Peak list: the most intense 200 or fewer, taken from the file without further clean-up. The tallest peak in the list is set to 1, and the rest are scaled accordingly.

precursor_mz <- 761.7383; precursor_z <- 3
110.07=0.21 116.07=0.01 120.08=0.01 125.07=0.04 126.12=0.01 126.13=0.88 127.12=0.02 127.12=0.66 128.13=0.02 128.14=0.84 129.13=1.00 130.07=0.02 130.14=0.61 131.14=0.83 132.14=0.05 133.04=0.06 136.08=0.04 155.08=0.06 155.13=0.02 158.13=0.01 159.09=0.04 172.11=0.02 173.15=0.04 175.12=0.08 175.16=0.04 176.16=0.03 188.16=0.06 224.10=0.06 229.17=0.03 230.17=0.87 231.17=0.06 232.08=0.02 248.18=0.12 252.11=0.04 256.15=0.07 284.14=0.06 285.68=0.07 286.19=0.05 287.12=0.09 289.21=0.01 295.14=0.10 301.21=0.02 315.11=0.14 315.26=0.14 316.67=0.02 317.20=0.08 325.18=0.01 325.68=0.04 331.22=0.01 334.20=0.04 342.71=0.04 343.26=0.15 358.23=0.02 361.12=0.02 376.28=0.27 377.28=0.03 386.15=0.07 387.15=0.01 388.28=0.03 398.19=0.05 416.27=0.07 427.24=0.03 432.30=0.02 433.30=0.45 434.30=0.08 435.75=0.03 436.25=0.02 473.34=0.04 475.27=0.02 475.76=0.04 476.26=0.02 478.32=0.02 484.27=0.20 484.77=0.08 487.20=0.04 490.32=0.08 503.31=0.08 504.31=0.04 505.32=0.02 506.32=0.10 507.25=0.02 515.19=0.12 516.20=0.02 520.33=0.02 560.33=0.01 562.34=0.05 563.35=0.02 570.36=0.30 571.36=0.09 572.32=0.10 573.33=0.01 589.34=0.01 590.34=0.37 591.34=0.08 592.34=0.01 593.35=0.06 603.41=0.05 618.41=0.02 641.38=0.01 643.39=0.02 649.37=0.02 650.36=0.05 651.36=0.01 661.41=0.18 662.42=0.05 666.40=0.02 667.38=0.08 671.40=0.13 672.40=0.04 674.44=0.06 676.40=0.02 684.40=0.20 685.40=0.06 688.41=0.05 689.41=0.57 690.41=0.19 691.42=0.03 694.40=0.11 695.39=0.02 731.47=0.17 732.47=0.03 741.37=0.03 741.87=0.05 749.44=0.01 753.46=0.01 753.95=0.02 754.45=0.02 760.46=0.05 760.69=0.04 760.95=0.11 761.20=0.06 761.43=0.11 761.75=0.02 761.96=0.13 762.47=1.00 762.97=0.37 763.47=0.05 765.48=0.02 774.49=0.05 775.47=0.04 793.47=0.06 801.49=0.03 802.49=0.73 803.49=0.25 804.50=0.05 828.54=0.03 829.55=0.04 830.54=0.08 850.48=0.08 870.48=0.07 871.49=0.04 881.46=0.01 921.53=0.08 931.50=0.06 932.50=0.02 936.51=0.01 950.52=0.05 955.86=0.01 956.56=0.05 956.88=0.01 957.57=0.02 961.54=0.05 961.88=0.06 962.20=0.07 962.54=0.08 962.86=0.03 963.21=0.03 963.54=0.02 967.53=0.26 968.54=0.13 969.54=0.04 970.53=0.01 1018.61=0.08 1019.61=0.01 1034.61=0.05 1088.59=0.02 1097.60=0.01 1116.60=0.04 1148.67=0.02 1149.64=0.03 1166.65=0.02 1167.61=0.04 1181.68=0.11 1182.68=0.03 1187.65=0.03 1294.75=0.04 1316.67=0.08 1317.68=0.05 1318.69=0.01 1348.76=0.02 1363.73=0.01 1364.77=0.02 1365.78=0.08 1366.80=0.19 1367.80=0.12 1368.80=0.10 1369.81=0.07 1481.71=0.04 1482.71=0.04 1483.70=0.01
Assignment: (tmt)-SVSSVLPGC(cam)AEPWNHGK(tmt)
Reliability: 99%
Molecular formula: C95[13C]8H161N25[15N]2O29S; Bonds covered: 14 of 16; Protein: Immunoglobulin heavy constant alpha 1 (IGHA1, P01876); Protein positions: 184-200; Observed mass: 2282.193 Da; Peptide ends: one end was not made by the enzyme; Order not fixed by the main ion series: P7-G8, A10-E11
Assignments: 376.28 = y1 | 433.30 = y2 | 570.36 = y3 | 285.68 = y3++ | 684.40 = y4 | 342.71 = y4++ | 870.48 = y5 | 435.75 = y5++ | 967.53 = y6 | 484.27 = y6++ | 1167.61 = y8 | 741.37 = y11++ | 317.20 = b1 | 416.27 = b2 | 503.31 = b3 | 590.34 = b4 | 689.41 = b5 | 802.49 = b6 | 956.56 = b8 | 1116.60 = b9 | 1316.67 = b11 | 667.38 = y4-NH3 | 334.20 = y4-NH3++ | 427.24 = y5-NH3++ | 950.52 = y6-NH3 | 475.76 = y6-NH3++ | 572.32 = b4-H2O | 671.40 = b5-H2O | 289.21 = a1 | 388.28 = a2 | 562.34 = a4 | 661.41 = a5 | 774.49 = a6 | 155.08 = int. PG | 232.08 = int. C(cam)A | 252.11 = int. NH | 256.15 = int. PW-CO | 284.14 = int. PW | 315.11 = int. PGC(cam) | 361.12 = int. C(cam)AE | 386.15 = int. PGC(cam)A | 515.19 = int. PGC(cam)AE | 110.07 = imm H | 133.04 = imm C(cam) | 159.09 = imm W | 230.17 = intact tag | 126.12 = reporter ion | 126.13 = reporter ion | 127.12 = reporter ion | 128.13 = reporter ion | 128.14 = reporter ion | 129.13 = reporter ion | 130.14 = reporter ion | 131.14 = reporter ion | 132.14 = reporter ion isotope | 231.17 = intact tag isotope | 286.19 = y3++ isotope | 377.28 = y1 isotope | 387.15 = int. PGC(cam)A isotope | 434.30 = y2 isotope | 436.25 = y5++ isotope | 476.26 = y6-NH3++ isotope | 484.77 = y6++ isotope | 504.31 = b3 isotope | 516.20 = int. PGC(cam)AE isotope | 563.35 = a4 isotope | 571.36 = y3 isotope | 591.34 = b4 isotope | 592.34 = b4 2nd isotope | 662.42 = a5 isotope | 672.40 = b5-H2O isotope | 685.40 = y4 isotope | 690.41 = b5 isotope | 691.42 = b5 2nd isotope | 741.87 = y11++ isotope | 803.49 = b6 isotope | 804.50 = b6 2nd isotope | 957.57 = b8 isotope | 968.54 = y6 isotope | 969.54 = y6 2nd isotope | 1317.68 = b11 isotope | 1318.69 = b11 2nd isotope

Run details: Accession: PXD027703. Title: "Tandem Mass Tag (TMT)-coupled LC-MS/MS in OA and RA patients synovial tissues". Sample: Homo sapiens. Recorded for this sample: run type: fraction series; material: synovial tissue; mixed groups: rheumatoid arthritis pools and osteoarthritis pools; extract: high pH reversed-phase peptide fraction. The digesting enzyme was trypsin. Acquisition: HCD on Q Exactive.